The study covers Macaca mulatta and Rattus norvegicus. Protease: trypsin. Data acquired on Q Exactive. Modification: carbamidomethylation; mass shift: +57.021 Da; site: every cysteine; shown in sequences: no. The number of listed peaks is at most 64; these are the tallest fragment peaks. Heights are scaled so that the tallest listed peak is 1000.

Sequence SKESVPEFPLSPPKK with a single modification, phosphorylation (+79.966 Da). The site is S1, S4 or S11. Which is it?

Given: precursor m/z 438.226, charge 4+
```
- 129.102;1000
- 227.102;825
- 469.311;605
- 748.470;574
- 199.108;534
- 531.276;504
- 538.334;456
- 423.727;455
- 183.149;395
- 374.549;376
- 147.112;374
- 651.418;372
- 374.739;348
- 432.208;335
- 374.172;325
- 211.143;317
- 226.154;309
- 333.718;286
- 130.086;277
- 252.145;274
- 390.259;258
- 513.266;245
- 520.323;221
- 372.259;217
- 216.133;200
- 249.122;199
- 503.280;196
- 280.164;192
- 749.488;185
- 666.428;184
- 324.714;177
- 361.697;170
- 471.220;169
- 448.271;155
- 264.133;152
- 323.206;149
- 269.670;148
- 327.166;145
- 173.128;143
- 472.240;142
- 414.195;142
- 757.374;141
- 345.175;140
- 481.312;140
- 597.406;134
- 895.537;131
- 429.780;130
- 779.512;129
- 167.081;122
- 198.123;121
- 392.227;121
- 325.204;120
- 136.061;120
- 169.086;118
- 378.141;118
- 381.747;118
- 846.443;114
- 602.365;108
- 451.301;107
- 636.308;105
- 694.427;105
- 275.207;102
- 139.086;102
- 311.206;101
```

The site is S11: SKESVPEFPLS(ph)PPKK. Supporting ion data: y7++ at 423.727, b4 at 432.208 and b5 at 531.276. Fit: S11, not S4. On the basis of y7++ at 423.727, b4 at 432.208 and b5 at 531.276, the site that fits is S11, not S1.

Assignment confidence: firm, 99%
Annotated peaks: 129.102 is y1-H2O; 130.086 is y1-NH3; 147.112 is y1; 183.149 is internal PL-CO; 198.123 is b2-H2O; 199.108 is b2-NH3; 211.143 is internal PL; 216.133 is b2; 226.154 is internal PK; 227.102 is internal PE; 269.670 is y5-H3PO4++; 275.207 is y2; 323.206 is internal PPK; 327.166 is b3-H2O; 345.175 is b3; 372.259 is y3; 374.172 is internal PEF; 374.739 is y7-H3PO4++; 378.141 is internal PLS(ph); 414.195 is b4-H2O; 423.727 is y7++; 432.208 is b4; 448.271 is y8-H3PO4++; 451.301 is y4-H2O; 469.311 is y4; 471.220 is internal PEFP; 503.280 is a5; 513.266 is b5-H2O; 531.276 is b5; 538.334 is y5-H3PO4; 636.308 is y5; 651.418 is y6-H3PO4; 748.470 is y7-H3PO4; 757.374 is b7; 846.443 is y7; 895.537 is y8-H3PO4